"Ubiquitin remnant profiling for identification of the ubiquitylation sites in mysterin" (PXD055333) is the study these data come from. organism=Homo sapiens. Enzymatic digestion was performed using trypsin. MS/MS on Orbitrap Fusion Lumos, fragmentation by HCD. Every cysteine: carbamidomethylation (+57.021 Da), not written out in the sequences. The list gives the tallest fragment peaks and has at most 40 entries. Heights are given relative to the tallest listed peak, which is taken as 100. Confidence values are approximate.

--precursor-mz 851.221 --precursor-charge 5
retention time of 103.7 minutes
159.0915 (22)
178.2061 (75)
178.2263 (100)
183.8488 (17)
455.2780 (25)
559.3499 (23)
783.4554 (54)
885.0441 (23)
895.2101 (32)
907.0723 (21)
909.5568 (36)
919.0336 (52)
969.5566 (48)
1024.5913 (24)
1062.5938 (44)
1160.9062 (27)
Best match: ECVDGVLGGEDYNHNNINQWTASIVEQSLTHLVKLGK[GG] 50%; else ECVDGVLGGEDYNHNNINQWTASIVEQSLTHLVK[GG]LGK 10%
The fragments leave the site open.
Neutral mass: 4251.069 Da
What each peak is under the best match: 159.0915 -> immonium W | 783.4554 -> y13++ | 919.0336 -> y16++ | 969.5566 -> y17++ | 1062.5938 -> y18++